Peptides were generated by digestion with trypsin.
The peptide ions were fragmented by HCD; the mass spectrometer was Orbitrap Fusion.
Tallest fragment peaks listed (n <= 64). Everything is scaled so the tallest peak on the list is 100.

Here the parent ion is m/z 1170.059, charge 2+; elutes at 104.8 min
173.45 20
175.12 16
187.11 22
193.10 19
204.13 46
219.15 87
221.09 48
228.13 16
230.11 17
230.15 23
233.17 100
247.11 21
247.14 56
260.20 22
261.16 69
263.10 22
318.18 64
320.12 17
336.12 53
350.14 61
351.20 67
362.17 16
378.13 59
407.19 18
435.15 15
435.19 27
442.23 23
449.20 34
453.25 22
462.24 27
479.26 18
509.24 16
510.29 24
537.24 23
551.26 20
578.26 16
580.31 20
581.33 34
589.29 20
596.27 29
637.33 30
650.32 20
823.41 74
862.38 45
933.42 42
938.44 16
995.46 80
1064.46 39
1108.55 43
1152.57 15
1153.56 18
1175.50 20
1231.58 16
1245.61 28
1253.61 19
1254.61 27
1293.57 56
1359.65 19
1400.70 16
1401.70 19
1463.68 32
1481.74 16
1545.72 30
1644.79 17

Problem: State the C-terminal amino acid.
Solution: It is lysine (K).

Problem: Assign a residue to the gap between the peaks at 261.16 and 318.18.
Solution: Peak-to-peak difference 57.02; matches glycine (G), residue mass 57.02.

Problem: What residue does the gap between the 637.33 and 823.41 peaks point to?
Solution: Here the gap is 186.08, a match for tryptophan (W) with its residue mass of 186.08.

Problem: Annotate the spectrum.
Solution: 187.11 = y2-NH3, 204.13 = y2, 230.11 = internal TQ, 233.17 = a2, 261.16 = b2, 318.18 = b3, 336.12 = internal GYD, 351.20 = y3, 435.19 = internal GYDV, 449.20 = internal LGYD, 462.24 = y4-NH3, 479.26 = y4, 578.26 = b5-H2O, 580.31 = y5, 596.27 = b5, 637.33 = y6, 823.41 = y7, 938.44 = y8, 995.46 = y9, 1108.55 = y10, 1231.58 = b11, 1245.61 = y11, 1359.65 = y12, 1545.72 = y14, 1644.79 = y15

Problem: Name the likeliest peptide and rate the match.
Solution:
- FLGYDVVADNHIGDWGTQFGK (99%)
Probable second peptide in the scan: YGEYTELNLTNNDDIASYLK (2+), giving 221.09 = b2, 260.20 = y2, 350.14 = b3, 510.29 = y4, 581.33 = y5, 1152.57 = y10, 1253.61 = y11